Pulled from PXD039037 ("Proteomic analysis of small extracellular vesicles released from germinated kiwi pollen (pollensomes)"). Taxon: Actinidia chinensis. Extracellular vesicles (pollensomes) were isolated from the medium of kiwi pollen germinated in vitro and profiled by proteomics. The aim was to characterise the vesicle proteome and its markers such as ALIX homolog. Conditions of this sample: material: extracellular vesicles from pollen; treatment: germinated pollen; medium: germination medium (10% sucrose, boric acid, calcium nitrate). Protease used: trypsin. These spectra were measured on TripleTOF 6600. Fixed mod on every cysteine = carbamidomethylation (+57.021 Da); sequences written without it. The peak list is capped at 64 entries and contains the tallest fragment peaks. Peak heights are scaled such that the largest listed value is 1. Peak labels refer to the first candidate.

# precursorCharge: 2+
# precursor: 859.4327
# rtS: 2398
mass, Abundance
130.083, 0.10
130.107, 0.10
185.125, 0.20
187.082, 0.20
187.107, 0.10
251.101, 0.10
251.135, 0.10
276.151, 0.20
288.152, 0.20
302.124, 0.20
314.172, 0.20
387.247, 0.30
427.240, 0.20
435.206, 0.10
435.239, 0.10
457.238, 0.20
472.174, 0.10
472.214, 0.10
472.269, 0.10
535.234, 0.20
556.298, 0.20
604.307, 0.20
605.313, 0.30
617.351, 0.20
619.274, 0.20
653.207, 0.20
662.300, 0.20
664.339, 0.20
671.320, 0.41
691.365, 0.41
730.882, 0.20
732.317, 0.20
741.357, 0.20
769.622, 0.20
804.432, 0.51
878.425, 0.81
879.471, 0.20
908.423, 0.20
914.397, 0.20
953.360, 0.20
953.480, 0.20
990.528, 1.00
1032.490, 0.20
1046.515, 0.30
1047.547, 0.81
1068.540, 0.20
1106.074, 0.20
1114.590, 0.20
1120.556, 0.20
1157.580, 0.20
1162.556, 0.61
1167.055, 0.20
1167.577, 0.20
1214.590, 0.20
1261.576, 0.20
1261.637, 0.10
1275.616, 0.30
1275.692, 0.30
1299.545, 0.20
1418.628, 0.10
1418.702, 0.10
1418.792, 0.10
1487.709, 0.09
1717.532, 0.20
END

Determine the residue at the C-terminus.
The residue is lysine (K).

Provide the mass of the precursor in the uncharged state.
It comes to 1716.851 Da, via (m/z − 1.00728) × 2.

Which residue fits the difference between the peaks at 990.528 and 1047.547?
The residue mass of glycine (G) is 57.021, which matches the gap of 57.019.

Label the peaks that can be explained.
{"276.151": "y2", "691.365": "y7", "804.432": "y8", "990.528": "y9", "1047.547": "y10", "1162.556": "y11", "185.125": "b2", "314.172": "b3", "556.298": "b5", "671.320": "b6", "1167.577": "b11-H2O", "472.214": "LDGW internal"}

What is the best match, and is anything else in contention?
LAEELDGWLSASGLEK
Estimated probability: 99%

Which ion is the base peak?
m/z 990.528 is y9: the last 9 residues (WLSASGLEK), charge 1+.

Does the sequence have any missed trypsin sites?
There are none.